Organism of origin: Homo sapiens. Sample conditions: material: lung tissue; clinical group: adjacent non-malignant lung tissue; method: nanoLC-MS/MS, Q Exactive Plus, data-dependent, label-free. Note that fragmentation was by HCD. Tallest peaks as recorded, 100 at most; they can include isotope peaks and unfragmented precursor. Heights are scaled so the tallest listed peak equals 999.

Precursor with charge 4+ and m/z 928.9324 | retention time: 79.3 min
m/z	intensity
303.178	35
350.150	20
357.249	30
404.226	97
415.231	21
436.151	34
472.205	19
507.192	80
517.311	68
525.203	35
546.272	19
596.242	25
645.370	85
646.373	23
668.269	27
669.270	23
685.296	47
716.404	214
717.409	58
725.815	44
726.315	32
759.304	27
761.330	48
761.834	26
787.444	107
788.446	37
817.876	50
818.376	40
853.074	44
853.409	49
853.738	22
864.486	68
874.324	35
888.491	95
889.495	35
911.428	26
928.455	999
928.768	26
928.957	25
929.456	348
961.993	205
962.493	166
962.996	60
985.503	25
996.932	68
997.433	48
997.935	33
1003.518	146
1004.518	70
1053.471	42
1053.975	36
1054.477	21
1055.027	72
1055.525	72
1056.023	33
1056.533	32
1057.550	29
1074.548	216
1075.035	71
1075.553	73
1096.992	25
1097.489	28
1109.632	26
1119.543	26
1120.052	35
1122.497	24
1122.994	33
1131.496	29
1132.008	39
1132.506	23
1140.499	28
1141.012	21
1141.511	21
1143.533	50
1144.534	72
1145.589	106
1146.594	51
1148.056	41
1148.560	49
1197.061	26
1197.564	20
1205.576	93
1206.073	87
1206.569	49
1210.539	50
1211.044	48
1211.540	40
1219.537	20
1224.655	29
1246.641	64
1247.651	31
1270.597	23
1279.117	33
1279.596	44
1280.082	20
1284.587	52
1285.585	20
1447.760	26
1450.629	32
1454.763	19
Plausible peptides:
1. GHDQSAYDGKDYIALNEDLSSWTAADTAAQITQR picked at isotope +1 [strong]
Modifications: none; Chemical formula: C158H239N45O59; Theoretical neutral mass: 3710.7085 Da; Matched intensity: 41%; Observed mass: 3711.700 Da (M+1 peak)
Assignments: y2 = 303.178; y3 = 404.226; y4 = 517.311; y5 = 645.370; y6 = 716.404; y7 = 787.444; y8 = 888.491; y9 = 1003.518; y10 = 1074.548; y11 = 1145.589; y12 = 1246.641; b5 = 525.203; b6 = 596.242; b7 = 759.304; b8 = 874.324; b13 = 1450.629; b13^2+ = 725.815; b14^2+ = 761.330; b15^2+ = 817.876; b18^2+ = 996.932; b19^2+ = 1053.471; b20^2+ = 1096.992; b21^2+ = 1140.499; y9-H2O = 985.503; b5-H2O = 507.192; b21-H2O^2+ = 1131.496; int LNED = 472.205; y5 M+1 = 646.373; y6 M+1 = 717.409; b13^2+ M+1 = 726.315; b14^2+ M+1 = 761.834; y7 M+1 = 788.446; b15^2+ M+1 = 818.376; y8 M+1 = 889.495; b18^2+ M+1 = 997.433; b18^2+ M+2 = 997.935; y9 M+1 = 1004.518; b19^2+ M+1 = 1053.975; b19^2+ M+2 = 1054.477; y10 M+1 = 1075.553; b20^2+ M+1 = 1097.489; b21-H2O^2+ M+1 = 1132.008; b21-H2O^2+ M+2 = 1132.506; y11 M+1 = 1146.594; y12 M+1 = 1247.651